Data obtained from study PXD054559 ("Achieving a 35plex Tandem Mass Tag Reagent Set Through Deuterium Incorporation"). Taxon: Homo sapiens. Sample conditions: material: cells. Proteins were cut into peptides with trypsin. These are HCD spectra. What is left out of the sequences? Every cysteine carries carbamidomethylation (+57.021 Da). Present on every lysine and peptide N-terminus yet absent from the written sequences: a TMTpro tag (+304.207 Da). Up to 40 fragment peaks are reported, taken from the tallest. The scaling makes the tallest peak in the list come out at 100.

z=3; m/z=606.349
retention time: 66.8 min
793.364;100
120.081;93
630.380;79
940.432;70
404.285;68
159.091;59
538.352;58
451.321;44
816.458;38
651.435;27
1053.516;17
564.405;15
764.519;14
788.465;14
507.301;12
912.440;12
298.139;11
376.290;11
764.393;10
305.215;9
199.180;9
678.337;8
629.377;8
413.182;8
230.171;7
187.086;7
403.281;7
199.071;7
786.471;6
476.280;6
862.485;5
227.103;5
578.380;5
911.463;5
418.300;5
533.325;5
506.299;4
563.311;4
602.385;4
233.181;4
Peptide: GNSDDFILISK
Confidence: 0.99
Molecular formula: C69[13C]14H135N15[15N]4O25
Theoretical neutral mass: 1816.0228 Da
Cleavages seen: 9 of 10
Source protein: TBC1 domain family member 5 (TBC1D5, Q92609)
Location: 710-720
Species: Homo sapiens
Residues whose order the peaks leave open: G1-N2
Peak identities: 120.081 (imm(F)) | 305.215 (whole tag) | 451.321 (y1) | 476.280 (b2) | 538.352 (y2) | 563.311 (b3) | 651.435 (y3) | 678.337 (b4) | 764.519 (y4) | 793.364 (b5) | 912.440 (a6) | 940.432 (b6) | 1053.516 (b7)